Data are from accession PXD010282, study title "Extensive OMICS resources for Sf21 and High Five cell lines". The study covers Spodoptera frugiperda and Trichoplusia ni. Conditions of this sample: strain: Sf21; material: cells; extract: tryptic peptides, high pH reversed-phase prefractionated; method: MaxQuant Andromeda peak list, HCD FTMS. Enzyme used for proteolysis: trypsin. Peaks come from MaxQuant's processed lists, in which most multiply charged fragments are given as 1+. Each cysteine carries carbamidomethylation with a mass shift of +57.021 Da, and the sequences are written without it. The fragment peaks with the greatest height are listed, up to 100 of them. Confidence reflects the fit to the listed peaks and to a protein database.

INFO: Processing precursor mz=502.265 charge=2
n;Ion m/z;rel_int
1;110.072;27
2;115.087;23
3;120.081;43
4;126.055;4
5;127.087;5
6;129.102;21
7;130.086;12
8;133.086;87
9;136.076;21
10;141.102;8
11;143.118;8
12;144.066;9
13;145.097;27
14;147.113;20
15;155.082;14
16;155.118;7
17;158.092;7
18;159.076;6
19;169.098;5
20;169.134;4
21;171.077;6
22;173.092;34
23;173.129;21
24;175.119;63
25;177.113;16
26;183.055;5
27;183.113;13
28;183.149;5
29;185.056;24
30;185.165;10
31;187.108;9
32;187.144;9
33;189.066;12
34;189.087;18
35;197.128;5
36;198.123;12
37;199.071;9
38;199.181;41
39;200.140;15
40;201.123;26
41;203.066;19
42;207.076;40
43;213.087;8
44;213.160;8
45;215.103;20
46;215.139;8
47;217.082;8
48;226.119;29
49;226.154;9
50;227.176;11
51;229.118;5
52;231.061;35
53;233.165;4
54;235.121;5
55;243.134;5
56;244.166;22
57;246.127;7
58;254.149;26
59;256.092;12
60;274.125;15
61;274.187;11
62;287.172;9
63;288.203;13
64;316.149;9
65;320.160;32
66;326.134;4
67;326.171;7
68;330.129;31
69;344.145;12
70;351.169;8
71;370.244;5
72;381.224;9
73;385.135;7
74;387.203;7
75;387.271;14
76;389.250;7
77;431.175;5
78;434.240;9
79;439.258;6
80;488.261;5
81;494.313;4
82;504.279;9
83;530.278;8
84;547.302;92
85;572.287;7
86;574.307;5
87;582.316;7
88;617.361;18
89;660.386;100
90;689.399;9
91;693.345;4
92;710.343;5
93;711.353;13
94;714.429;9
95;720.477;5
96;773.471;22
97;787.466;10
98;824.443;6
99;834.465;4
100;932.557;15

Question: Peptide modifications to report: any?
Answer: No, nothing to report.

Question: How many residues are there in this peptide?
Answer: A total of 8 residues.

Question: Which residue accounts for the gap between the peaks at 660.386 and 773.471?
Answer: The step is 113.085; leucine or isoleucine (L/I) has residue mass 113.084 and matches it.

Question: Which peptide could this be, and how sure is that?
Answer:
1) DDIICLVR (0.99)

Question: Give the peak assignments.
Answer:
175.119  y1
274.187  y2
387.271  y3
547.302  y4
660.386  y5
773.471  y6
231.061  b2
344.145  b3
158.092  y1-NH3
370.244  y3-NH3
530.278  y4-NH3
326.134  b3-H2O
203.066  a2
316.149  a3
387.203  int(IIC)

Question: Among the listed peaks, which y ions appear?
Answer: y1, y2, y3, y4, y5 and y6.

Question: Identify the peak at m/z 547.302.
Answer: The ion observed at m/z 547.302 is y4. It represents the last 4 residues (CLVR), charge 1+.